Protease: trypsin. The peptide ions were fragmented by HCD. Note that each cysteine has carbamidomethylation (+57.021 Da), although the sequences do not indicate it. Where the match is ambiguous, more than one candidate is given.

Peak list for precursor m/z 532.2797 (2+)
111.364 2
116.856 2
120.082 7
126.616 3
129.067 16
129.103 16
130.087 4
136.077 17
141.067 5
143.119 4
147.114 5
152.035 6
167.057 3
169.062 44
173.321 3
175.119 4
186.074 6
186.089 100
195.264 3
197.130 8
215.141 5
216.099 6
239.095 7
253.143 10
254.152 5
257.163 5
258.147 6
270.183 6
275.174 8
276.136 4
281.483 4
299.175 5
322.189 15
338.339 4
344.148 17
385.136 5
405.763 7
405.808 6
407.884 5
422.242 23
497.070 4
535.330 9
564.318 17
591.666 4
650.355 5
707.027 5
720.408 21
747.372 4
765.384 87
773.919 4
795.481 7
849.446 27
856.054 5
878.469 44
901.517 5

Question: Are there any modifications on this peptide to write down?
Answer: Modified: yes (deamidation on N4).

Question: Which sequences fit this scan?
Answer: GQIN[+0.9840]DIFQK
Probability: 99%

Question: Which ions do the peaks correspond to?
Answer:
186.089 b2
765.384 y6
169.062 b2-NH3
878.469 y7
422.242 y3
344.148 internal-IN[+0.9840]D
129.103 y1-H2O
535.330 y4
275.174 y2
120.082 imm F
258.147 y2-NH3
650.355 y5
299.175 b3
147.114 y1
257.163 y2-H2O
747.372 y6-H2O
276.136 internal-FQ
130.087 y1-NH3

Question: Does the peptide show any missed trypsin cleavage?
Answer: No missed cleavages.

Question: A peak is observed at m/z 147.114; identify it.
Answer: The ion at m/z 147.114 is y1, corresponding to the last residue (K), charge 1+.

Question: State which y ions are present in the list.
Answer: y1, y2, y3, y4, y5, y6 and y7.